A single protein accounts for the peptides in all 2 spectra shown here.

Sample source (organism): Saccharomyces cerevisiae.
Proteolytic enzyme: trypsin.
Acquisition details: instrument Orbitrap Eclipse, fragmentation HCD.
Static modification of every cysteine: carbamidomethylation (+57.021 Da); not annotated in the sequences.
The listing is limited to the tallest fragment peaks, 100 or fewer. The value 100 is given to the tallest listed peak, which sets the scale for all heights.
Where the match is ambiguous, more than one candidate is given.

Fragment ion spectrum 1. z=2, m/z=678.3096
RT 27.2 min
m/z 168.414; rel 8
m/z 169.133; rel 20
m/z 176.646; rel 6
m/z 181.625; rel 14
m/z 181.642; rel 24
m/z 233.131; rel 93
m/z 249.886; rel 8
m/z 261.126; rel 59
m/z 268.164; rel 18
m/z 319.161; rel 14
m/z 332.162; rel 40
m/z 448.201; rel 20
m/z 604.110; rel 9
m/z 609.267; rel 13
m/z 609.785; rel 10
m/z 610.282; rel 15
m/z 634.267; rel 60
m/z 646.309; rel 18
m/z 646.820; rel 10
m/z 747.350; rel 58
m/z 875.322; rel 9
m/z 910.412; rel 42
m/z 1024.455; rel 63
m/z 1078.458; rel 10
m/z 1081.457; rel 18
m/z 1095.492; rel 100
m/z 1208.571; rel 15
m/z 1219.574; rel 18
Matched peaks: 1095.492 y10, 233.131 a2, 1024.455 y9, 634.267 y6, 261.126 b2, 747.350 y7, 910.412 y8, 332.162 b3, 448.201 y4, 268.164 b3-CH4SO, 646.309 p-CH4SO^2, 1208.571 y11, 319.161 y3, 609.267 b5, 1078.458 y10-NH3
Best match: M(ox)LANYLGEEGDK (confidence 99%)

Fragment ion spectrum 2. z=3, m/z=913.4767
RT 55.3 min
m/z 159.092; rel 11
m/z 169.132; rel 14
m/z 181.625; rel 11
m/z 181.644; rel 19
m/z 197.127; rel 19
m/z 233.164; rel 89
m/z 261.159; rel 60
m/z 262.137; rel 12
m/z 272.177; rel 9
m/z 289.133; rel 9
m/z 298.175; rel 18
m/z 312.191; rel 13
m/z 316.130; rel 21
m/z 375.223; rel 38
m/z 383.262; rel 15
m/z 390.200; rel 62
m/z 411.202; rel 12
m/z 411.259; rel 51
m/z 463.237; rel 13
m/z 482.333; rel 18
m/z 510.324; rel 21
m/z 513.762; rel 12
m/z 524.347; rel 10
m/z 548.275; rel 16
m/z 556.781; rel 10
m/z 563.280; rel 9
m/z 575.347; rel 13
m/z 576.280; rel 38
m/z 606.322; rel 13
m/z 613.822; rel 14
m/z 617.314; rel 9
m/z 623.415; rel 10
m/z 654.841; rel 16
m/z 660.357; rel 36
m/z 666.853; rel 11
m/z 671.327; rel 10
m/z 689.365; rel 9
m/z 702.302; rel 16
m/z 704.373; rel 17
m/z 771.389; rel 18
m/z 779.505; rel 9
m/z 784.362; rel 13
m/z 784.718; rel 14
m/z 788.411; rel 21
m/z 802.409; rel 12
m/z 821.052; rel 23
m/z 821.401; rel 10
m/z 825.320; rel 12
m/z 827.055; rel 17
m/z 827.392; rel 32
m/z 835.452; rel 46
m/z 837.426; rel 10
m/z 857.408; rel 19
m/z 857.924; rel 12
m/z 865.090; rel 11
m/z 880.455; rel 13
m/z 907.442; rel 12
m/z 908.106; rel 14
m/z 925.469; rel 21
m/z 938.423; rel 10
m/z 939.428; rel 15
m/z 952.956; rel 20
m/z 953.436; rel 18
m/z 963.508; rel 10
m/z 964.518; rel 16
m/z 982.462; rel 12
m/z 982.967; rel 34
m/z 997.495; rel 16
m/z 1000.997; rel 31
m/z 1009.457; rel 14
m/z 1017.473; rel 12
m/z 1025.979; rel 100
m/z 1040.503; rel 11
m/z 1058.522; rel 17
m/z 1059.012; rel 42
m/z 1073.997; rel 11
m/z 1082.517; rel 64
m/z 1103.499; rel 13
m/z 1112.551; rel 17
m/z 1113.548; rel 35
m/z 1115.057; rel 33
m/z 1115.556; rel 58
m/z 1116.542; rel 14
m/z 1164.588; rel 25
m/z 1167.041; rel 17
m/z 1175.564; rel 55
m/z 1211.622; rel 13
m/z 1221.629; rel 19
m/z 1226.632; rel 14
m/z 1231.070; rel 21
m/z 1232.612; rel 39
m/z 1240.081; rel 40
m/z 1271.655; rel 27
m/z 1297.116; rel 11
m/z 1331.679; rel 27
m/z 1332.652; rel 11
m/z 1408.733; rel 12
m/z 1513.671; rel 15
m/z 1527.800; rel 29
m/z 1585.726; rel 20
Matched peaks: 1115.556 y20^2 iso1, 411.259 b4, 835.452 y7, 1232.612 y11, 375.223 y3, 1115.057 y20^2, 1000.997 y18^2, 1527.800 y14, 1331.679 y12, 1271.655 y23^2, 1164.588 y21^2, 510.324 b5, 197.127 b2, 298.175 b3, 482.333 a5, 704.373 b13^2, 1058.522 y19^2, 654.841 b12^2, 383.262 a4, 169.132 a2, 312.191 internal PTL, 880.455 y24^3, 1211.622 b11, 575.347 y5, 606.322 b11^2, 963.508 y8, 623.415 b6
Best match: VPTLVIN(deam)SRDDPVVGPDQPYSIVEK (confidence 98%)

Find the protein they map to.
Medium-chain fatty acid ethyl ester synthase/esterase 2 (EHT1, P38295).

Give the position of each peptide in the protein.
MLANYLGEEGDK (252-263), VPTLVINSRDDPVVGPDQPYSIVEK (385-409).

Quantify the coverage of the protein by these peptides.
Together they cover 37 out of 451 residues (8%).